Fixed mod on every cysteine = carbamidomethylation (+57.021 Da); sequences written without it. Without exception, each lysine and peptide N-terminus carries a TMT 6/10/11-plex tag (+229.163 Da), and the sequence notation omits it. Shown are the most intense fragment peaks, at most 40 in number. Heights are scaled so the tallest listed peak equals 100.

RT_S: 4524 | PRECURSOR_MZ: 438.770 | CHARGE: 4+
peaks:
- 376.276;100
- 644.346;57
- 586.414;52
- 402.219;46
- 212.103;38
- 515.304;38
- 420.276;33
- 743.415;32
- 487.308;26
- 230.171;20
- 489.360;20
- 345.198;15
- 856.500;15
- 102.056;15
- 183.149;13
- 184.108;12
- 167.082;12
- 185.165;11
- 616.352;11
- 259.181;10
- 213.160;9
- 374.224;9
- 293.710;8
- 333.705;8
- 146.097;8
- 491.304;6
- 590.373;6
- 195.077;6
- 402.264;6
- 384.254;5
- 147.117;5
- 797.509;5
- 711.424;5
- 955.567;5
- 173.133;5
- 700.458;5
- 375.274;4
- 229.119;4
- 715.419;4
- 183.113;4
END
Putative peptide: DGLEVIVPNPIK
Match confidence: 90%
Theoretical neutral mass: 1751.0599 Da
Neutral mass: 1751.051 Da
Stretches of unproven order: none
Matched peaks: 102.06 -> immonium E, 184.11 -> internal-PN-28, 185.17 -> internal-VI-28, 212.10 -> internal-PN, 213.16 -> internal-VI, 229.12 -> internal-EV, 230.17 -> whole tag, 293.71 -> y3(2+), 345.20 -> b1, 374.22 -> a2, 376.28 -> y1, 402.22 -> b2, 487.31 -> a3, 489.36 -> y2, 515.30 -> b3, 586.41 -> y3, 616.35 -> a4, 644.35 -> b4, 700.46 -> y4, 715.42 -> a5, 743.42 -> b5, 797.51 -> y5, 856.50 -> b6, 955.57 -> b7

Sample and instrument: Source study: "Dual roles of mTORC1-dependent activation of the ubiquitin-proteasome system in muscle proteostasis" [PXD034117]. This one is from Mus musculus. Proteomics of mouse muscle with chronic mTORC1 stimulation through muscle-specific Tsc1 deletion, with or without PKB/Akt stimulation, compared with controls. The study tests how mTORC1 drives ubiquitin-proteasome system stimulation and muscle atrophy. Experimental condition: material: skeletal muscle. Digestion: trypsin. The peptides were measured on Q Exactive HF.